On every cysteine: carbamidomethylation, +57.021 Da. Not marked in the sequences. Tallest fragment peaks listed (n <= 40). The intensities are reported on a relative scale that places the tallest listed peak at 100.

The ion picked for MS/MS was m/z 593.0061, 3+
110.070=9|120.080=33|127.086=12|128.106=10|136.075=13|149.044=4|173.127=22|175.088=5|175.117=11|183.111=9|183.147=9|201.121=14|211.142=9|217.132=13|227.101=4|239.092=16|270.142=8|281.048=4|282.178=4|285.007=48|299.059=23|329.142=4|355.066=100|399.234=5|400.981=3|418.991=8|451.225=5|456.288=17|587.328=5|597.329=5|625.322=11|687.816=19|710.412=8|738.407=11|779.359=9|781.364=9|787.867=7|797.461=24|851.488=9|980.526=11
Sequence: LREPELLEPLMPAIR
Confidence: 99%
Molecular formula: C80H137N21O22S
Precursor error: -0.2 ppm
Matched intensity: 24%
Cleavages seen: 8 of 14
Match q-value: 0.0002
Protein match: Coatomer subunit beta (Bma-copb-1, A0A1P6BLV5)
Protein positions: 128-142
Observed mass: 1775.996 Da
Order not fixed by the main ion series: L1-E3, P4-E5, P9-L10, P12-I14
Peaks accounted for:
- 127.086: b2-NH3^2
- 175.117: y1
- 282.178: int PAI
- 399.234: b3
- 456.288: y4
- 587.328: y5
- 597.329: a5
- 625.322: b5
- 710.412: a6
- 738.407: b6
- 797.461: y7
- 851.488: b7
- 980.526: b8

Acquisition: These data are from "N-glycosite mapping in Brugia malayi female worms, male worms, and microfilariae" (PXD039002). Source species: Brugia malayi. Sample details: material: whole worms; time: adult female; treatment: PNGase F deglycosylation in 18O water; extract: total tryptic peptides (no enrichment). Digested with trypsin. Mass spectrometer: Q Exactive. Fragmentation method: HCD.